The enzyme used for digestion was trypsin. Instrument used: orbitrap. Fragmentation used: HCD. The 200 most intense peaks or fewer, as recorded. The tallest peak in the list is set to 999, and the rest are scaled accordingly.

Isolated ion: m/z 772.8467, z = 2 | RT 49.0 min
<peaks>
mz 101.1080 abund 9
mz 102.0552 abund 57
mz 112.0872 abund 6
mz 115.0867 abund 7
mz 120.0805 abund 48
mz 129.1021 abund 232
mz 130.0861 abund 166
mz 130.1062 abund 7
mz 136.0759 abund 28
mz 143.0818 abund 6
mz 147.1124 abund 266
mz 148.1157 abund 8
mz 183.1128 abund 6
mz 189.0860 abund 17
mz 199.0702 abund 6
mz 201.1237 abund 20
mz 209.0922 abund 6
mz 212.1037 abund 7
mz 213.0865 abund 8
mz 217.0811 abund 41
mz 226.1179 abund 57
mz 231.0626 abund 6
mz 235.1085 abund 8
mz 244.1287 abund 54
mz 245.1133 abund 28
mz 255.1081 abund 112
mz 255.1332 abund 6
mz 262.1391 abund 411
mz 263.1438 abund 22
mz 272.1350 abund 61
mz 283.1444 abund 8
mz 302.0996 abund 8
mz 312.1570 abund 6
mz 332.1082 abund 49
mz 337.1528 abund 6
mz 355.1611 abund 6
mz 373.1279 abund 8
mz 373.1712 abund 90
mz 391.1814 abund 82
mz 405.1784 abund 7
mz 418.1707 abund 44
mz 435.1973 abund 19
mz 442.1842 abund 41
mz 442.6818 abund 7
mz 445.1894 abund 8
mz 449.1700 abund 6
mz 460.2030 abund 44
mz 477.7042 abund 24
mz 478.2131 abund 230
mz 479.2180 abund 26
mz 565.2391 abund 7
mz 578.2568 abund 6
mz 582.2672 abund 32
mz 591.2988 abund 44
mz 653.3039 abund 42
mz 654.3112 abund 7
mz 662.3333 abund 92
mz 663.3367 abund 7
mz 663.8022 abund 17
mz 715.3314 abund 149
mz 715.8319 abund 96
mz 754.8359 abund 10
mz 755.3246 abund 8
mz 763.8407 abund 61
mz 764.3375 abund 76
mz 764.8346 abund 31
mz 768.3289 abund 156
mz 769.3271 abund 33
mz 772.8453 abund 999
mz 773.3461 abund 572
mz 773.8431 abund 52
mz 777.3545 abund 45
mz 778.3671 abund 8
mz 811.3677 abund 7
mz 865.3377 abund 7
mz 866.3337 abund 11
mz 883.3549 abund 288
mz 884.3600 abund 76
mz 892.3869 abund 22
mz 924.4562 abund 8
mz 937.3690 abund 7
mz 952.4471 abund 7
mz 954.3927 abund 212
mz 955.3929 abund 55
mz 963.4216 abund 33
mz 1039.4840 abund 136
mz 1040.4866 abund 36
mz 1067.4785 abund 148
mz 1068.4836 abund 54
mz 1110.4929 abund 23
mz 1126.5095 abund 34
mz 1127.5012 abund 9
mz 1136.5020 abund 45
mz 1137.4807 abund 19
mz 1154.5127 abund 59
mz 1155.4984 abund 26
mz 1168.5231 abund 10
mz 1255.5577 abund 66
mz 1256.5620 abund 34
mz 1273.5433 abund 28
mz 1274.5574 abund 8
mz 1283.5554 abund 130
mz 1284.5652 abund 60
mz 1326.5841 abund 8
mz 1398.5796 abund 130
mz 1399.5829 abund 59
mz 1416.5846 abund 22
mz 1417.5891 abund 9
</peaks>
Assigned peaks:
p(2+) 772.8453
p(2+)+i 773.3461
y2 262.1391
b7 883.3549
y1 147.1124
y1-H2O 129.1021
y4 478.2131
b8 954.3927
y1-NH3 130.0861
b6 768.3289
y12(2+) 715.3314
b9 1067.4785
a9 1039.4840
b12 1398.5796
b11 1283.5554
b2-NH3 255.1081
y12(2+)+i 715.8319
y6 662.3333
y3-H2O 373.1712
y3 391.1814
b7+i 884.3600
p-NH3(2+) 764.3375
a11 1255.5577
p-H2O(2+) 763.8407
b2 272.1350
b11+i 1284.5652
b12+i 1399.5829
b10 1154.5127
imm E 102.0552
b8+i 955.3929
b9+i 1068.4836
y2-H2O 244.1287
p(2+)+2i 773.8431
SED internal 332.1082
imm F 120.0805
y7 777.3545
b10-H2O 1136.5020
y4-H2O 460.2030
b3-NH3 418.1707
y5 591.2988
b5 653.3039
SE internal 217.0811
b7(2+) 442.1842
a9+i 1040.4866
a10 1126.5095
a11+i 1256.5620
y9 963.4216
b6+i 769.3271
b4 582.2672
p-NH3(2+)+i 764.8346
imm Y 136.0759
y2-NH3 245.1133
y4+i 479.2180
b8(2+) 477.7042
y10 1110.4929
y2+i 263.1438
y8 892.3869
LS internal 201.1237
b10-NH3 1137.4807
b3 435.1973
SE-CO internal 189.0860
b7-NH3 866.3337
imm K 101.1080
ADD internal 302.0996
LSED internal 445.1894
y1+i 148.1157
y6+i 663.3367
b7-H2O 865.3377
b7(2+)+i 442.6818
b4-NH3 565.2391
b8-NH3 937.3690
b5+i 654.3112
y1-H2O+i 130.1062
LS-H2O internal 183.1128
imm R-NH3 112.0872
DD internal 231.0626
SE-H2O internal 199.0702
Best match: DRYFADDALSEDK - 99%
Formula: C66H97N17O26
Precursor error: -0.1 ppm
Bonds covered: 12 of 12